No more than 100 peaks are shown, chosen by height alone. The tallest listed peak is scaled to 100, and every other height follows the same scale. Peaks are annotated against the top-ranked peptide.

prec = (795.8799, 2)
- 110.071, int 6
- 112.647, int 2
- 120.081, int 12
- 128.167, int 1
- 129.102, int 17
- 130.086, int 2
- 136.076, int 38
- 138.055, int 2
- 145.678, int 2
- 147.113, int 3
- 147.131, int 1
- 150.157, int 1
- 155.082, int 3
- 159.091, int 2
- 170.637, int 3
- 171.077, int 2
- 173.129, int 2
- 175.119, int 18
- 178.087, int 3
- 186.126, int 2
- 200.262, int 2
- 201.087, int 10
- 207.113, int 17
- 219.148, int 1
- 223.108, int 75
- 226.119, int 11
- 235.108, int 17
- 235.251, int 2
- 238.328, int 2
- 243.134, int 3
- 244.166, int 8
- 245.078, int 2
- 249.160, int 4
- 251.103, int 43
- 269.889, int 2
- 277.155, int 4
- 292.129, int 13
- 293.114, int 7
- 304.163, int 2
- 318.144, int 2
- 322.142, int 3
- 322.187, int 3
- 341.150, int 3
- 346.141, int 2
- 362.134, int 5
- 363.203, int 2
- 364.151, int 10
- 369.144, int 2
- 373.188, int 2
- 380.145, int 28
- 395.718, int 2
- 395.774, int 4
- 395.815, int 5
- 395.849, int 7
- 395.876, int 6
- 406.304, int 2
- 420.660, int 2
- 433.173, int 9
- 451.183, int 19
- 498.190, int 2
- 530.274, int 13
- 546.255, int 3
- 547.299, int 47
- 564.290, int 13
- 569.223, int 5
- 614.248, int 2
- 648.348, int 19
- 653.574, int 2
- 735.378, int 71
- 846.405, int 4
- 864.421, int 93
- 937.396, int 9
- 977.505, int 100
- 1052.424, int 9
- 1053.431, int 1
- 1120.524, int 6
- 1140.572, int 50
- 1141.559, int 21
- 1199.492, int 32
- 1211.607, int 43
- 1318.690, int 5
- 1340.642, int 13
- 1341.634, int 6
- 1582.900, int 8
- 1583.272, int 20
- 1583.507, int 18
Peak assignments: {"120.081": "Imm-F", "136.076": "Imm-Y", "175.119": "y1", "201.087": "internal EA", "223.108": "a2", "226.119": "internal PQ", "243.134": "internal LE", "249.160": "internal YL-28", "251.103": "b2", "277.155": "internal YL", "293.114": "internal YE", "322.187": "y2", "346.141": "internal YEA-18", "362.134": "b3-18", "364.151": "internal YEA", "373.188": "internal PQF", "380.145": "b3", "433.173": "b4-18", "451.183": "b4", "530.274": "y4-17", "547.299": "y4", "614.248": "b5", "648.348": "y5", "735.378": "y6", "846.405": "y7-18", "864.421": "y7", "977.505": "y8", "1140.572": "y9", "1211.607": "y10", "1340.642": "y11"}
Candidate: SYEAYLESTPQFR
Match confidence: confident, 99%
Next best: none
Modified residues: none | Formula: C72H103N17O24 | Monoisotopic mass: 1589.7362 Da | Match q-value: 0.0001 | Stretches of unproven order: S1-Y2, P10-Q11
Apparently also in the isolation window: AYGVFDEEDGNAFR (2+), giving b2 235.108, b3 292.129, y5 564.290, y8 937.396, y9 1052.424, y10 1199.492

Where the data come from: Organism(s): Schistosoma mansoni. Conditions of this sample: material: esophageal fragment; time: adult, 45 days after mouse infection. Digested with trypsin.